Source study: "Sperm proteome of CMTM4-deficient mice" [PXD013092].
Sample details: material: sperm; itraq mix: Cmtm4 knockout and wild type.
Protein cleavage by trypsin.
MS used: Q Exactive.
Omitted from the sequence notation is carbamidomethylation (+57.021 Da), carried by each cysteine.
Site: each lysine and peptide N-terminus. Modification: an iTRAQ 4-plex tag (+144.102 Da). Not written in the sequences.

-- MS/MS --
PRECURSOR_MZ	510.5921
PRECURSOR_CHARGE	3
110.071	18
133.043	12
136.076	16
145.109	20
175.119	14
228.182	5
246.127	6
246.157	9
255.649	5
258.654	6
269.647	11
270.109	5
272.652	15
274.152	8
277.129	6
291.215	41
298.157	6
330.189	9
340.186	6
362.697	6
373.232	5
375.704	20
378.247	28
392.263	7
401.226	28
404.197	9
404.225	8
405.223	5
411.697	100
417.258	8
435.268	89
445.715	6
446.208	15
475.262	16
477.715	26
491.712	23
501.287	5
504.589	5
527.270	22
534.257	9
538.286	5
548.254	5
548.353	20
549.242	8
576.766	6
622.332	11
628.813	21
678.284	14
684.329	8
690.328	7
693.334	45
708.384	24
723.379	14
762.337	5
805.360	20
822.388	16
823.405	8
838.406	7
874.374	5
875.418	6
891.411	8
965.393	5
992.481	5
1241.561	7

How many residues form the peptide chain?
10 residues in total.

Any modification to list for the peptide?
No modification to report.

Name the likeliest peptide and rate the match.
ENRYDCLGSK, probability 0.99

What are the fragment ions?
- 411.697: b5++
- 435.268: y3+
- 291.215: y1+
- 378.247: y2+
- 708.384: y5+
- 491.712: b6++
- 527.270: b3-NH3+
- 628.813: y9++
- 548.353: y4+
- 805.360: b5-NH3+
- 145.109: whole tag
- 822.388: b5+
- 136.076: imm Y
- 272.652: b3++
- 133.043: imm C(cam)
- 246.157: a1+
- 274.152: b1+
- 823.405: y6+
- 417.258: y3-H2O+
- 549.242: NRYD internal
- 690.328: b4-NH3+
- 576.766: b8++
- 504.589: precursor-H2O+++
- 548.254: b7++
- 965.393: b6-NH3+

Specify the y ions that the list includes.
y1, y2, y3, y4, y5, y6 and y9.

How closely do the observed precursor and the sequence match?
Calculation gives m/z 510.5922, hence an error of -0.2 ppm.